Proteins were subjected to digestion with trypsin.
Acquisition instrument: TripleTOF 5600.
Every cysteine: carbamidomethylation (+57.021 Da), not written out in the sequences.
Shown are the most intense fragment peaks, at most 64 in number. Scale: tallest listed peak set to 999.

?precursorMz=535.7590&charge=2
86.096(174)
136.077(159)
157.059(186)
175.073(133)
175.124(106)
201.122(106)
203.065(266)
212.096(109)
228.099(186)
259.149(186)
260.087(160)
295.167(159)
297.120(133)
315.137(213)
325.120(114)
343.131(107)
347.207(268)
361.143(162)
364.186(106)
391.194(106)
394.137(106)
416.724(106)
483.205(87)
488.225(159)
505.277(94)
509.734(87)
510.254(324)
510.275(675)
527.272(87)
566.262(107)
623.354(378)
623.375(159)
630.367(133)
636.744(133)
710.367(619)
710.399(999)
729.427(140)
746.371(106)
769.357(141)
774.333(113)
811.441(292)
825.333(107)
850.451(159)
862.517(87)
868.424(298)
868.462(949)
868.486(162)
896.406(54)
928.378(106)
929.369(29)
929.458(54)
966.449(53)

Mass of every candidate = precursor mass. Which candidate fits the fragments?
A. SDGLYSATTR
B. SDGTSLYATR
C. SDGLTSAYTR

(B)

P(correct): 99%
Ions assigned: 710.399 y6 | 868.462 y8 | 510.275 y4 | 623.354 y5 | 811.441 y7 | 347.207 y3 | 203.065 b2 | 86.096 imm L/I | 361.143 b4 | 260.087 b3 | 136.077 imm Y | 850.451 y8-H2O | 175.073 a2 | 343.131 b4-H2O | 175.124 y1 | 896.406 b9 | 966.449 y9-NH3